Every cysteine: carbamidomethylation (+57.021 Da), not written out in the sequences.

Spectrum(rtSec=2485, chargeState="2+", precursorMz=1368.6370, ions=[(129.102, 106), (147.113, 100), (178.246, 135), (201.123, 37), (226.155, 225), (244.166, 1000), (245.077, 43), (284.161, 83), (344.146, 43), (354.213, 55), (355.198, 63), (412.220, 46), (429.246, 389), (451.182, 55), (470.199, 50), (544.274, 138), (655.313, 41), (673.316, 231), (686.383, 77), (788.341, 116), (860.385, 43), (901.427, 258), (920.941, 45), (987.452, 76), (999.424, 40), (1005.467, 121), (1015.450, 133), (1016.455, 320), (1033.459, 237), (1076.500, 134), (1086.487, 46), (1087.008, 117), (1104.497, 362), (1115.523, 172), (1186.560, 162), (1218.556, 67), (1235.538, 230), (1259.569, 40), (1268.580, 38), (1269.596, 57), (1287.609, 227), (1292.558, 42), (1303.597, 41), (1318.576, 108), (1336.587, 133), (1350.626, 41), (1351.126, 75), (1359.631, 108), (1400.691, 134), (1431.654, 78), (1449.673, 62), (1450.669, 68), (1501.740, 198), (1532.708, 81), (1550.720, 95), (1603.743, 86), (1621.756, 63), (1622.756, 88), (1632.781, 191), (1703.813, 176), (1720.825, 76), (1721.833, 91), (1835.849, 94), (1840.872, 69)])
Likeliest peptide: ISTFDSGSTHAMTLTAVDLDEN(deam)GQPK
How sure: very high
Modifications: deamidation on N22 | Chemical formula: C115H182N30O45S | Share of listed intensity explained: 92% | Cleavages seen: 18 of 25 | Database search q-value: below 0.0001
Marked peaks: 129.102 [y1-18], 147.113 [y1], 201.123 [b2], 226.155 [y2-18], 244.166 [y2], 245.077 [int(DE)], 284.161 [b3-18], 344.146 [int(DLD)], 354.213 [y3-18], 355.198 [y3-17], 412.220 [y4-17], 429.246 [y4], 451.182 [int(STFD)], 544.274 [y5], 673.316 [y6], 788.341 [y7], 901.427 [y8], 920.941 [y17^2], 999.424 [y9-17], 1005.467 [a10], 1015.450 [b10-18], 1016.455 [y9], 1033.459 [b10], 1076.500 [a11], 1086.487 [b11-18], 1087.008 [y21^2], 1104.497 [b11], 1115.523 [y10], 1186.560 [y11], 1235.538 [b12], 1259.569 [y24-18^2], 1268.580 [y24^2], 1269.596 [y12-18], 1287.609 [y12], 1318.576 [b13-18], 1336.587 [b13], 1359.631 [precursor-18^2], 1400.691 [y13], 1431.654 [b14-18], 1449.673 [b14], 1450.669 [b14 iso1], 1501.740 [y14], 1532.708 [b15-18], 1550.720 [b15], 1603.743 [b16-18], 1621.756 [b16], 1622.756 [b16 iso1], 1632.781 [y15], 1703.813 [y16], 1720.825 [b17], 1721.833 [b17 iso1], 1835.849 [b18], 1840.872 [y17]

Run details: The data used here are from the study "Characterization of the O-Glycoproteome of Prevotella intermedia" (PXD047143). Source species: Prevotella intermedia ATCC 25611 = DSM 20706. Sample conditions: strain: ATCC 25611. Protein digestion was performed with trypsin. The instrument in this experiment was Orbitrap Fusion Lumos.